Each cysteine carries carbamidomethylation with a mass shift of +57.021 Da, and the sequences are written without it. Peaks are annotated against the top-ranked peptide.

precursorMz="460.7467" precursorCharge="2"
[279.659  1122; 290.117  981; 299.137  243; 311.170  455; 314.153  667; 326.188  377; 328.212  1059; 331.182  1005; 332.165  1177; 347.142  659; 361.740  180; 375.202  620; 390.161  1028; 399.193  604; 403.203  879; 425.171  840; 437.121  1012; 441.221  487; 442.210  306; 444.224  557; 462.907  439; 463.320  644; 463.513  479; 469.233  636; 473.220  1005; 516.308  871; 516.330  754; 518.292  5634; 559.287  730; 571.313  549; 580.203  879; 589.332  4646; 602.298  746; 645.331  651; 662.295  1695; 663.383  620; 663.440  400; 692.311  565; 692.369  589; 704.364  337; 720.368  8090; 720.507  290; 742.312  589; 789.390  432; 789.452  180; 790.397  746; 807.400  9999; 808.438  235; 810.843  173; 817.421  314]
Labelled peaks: 290.117 internal SMA | 314.153 b3-H2O | 332.165 b3 | 375.202 a4 | 403.203 b4 | 442.210 b5-H2O | 518.292 y5 | 559.287 b6 | 571.313 y6-H2O | 589.332 y6 | 720.368 y7 | 789.390 y8-H2O | 807.400 y8
Likeliest peptide: ISMAGVNTK, confident
Mods: none; Molecular formula: C38H69N11O13S; Monoisotopic mass: 919.4797 Da; Bonds covered: 5 of 8; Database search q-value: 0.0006; Neutral mass: 919.479 Da; Order not fixed by the main ion series: G5-V6, N7-K9

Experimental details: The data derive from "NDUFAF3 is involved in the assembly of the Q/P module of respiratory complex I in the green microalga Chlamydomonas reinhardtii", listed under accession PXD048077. Biological source: Chlamydomonas reinhardtii. The sample: material: purified mitochondria; extract: immunoprecipitation eluate. The sample was digested using trypsin. The spectra were recorded on Q Exactive.